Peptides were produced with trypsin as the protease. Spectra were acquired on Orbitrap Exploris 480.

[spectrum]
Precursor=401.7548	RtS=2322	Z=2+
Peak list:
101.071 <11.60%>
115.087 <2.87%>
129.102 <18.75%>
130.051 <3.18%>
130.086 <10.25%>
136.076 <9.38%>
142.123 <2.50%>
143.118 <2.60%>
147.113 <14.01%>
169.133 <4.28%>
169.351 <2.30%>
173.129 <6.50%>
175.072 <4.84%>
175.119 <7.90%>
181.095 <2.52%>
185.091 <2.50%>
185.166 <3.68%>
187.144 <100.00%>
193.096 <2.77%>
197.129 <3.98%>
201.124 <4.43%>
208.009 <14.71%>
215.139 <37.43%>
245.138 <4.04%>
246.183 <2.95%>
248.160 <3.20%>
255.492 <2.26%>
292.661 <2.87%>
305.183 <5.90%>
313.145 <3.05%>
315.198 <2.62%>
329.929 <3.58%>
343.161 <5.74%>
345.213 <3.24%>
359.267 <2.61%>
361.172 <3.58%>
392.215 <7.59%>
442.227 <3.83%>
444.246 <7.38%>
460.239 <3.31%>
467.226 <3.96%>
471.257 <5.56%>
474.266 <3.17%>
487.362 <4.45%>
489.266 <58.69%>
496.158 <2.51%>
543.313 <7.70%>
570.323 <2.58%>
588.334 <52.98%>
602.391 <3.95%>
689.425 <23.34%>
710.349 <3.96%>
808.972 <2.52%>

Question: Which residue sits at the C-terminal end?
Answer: It is lysine (K).

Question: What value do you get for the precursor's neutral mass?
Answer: First m/z − 1.00728, then × 2: 801.495 Da.

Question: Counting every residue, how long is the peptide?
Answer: 7 residues long.

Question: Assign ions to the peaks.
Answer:
  129.10 y1-H2O
  130.09 y1-NH3
  147.11 y1
  173.13 a2
  201.12 b2
  246.18 y2
  345.21 y6++
  359.27 y3
  444.25 b4
  487.36 y4
  602.39 y5
  689.43 y6

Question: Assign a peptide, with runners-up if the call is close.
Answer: LSDKLVK (firm)